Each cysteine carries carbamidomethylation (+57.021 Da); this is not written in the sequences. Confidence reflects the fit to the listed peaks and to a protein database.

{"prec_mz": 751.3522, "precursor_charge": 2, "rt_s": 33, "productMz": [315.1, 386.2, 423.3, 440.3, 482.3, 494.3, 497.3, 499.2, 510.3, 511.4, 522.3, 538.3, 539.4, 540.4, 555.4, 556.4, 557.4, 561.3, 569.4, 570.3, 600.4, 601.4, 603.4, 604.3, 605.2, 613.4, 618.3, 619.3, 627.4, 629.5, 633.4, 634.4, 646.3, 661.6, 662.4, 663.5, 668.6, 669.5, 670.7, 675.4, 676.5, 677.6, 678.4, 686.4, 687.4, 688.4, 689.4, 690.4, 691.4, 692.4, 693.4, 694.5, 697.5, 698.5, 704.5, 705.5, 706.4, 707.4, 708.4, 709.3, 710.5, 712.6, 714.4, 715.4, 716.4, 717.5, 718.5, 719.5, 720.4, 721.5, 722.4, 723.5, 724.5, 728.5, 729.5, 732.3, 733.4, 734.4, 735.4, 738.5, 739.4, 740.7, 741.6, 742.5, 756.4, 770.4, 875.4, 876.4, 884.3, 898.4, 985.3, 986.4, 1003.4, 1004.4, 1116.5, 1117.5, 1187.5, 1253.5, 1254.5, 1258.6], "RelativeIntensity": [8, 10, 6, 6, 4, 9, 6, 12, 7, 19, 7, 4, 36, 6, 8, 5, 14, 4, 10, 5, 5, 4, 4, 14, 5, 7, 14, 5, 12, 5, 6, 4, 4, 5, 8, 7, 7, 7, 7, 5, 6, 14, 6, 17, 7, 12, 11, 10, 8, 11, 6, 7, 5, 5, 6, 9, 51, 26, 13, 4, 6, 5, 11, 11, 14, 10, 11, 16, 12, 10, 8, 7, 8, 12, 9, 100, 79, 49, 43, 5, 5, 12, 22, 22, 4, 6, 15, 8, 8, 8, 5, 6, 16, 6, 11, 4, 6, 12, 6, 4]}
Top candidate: NEAALQEKPEE(me)TE, low, 40%; NEAALQEKPE(me)ETE, very low, 30%; NEAALQE(me)KPEETE, very low, 10%
The site of the modification is ambiguous.
Precursor neutral mass: 1500.690 Da
Peak labels, taking the likeliest candidate:
742.5,precursor-H2O++
1003.4,y8
875.4,y7
618.3,y5
499.2,b5
627.4,b6
1253.5,b11
1116.5,y9
386.2,b4
884.3,b8
315.1,b3
876.4,y7 M+1
986.4,y8-NH3
1187.5,y10
1004.4,y8 M+1
1254.5,b11 M+1
619.3,y5 M+1
1258.6,y11
1117.5,y9 M+1
482.3,b5-NH3
756.4,b7

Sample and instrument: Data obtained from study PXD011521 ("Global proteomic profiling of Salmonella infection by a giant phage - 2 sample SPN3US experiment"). The peptides result from digestion with trypsin. MS/MS acquired on LTQ Orbitrap Velos. Fragments were measured at unit resolution, so match them within 0.5 m/z.